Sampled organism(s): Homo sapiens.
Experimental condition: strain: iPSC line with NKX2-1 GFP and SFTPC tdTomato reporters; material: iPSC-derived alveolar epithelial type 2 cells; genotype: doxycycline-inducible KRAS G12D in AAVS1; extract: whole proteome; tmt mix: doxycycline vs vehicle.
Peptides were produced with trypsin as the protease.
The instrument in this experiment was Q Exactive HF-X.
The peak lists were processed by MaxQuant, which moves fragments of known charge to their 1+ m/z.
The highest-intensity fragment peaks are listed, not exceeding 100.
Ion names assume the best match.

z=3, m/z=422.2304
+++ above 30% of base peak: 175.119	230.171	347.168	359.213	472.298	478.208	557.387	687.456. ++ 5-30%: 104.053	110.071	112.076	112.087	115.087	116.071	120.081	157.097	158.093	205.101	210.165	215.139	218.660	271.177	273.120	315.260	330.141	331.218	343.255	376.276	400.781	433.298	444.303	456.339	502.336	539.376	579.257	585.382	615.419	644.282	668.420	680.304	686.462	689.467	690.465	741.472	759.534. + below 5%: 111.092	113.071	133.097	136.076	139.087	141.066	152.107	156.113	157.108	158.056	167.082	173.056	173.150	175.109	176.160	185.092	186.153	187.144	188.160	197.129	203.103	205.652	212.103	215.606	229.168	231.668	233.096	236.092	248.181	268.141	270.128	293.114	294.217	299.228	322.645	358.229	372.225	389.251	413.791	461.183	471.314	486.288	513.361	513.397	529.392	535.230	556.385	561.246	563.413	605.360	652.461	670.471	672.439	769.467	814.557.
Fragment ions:
175.119,y1 +R
347.168,y3 +GD
478.208,y4 +M
579.257,y5 +T
680.304,y6 +T
359.213,b1 +(tmt)-E
472.298,b2 +L
585.382,b3 +L
157.108,y1-H2O
158.093,y1-NH3
273.120,y2-NH3
330.141,y3-NH3
461.183,y4-NH3
561.246,y5-H2O
668.420,b4-H2O
769.467,b5-H2O
331.218,a1
444.303,a2
557.387,a3
173.056,int GD
175.109,int TT-CO
185.092,int TT-H2O
187.144,int LT-CO
197.129,int LT-H2O
203.103,int TT
205.101,int TM-CO
215.139,int LT
233.096,int TM
104.053,immonium M
112.087,immonium R-NH3
230.171,intact tag
Peptide call: (tmt)-ELLTTMGDR
Probability correct: 0.99
Not ruled out: none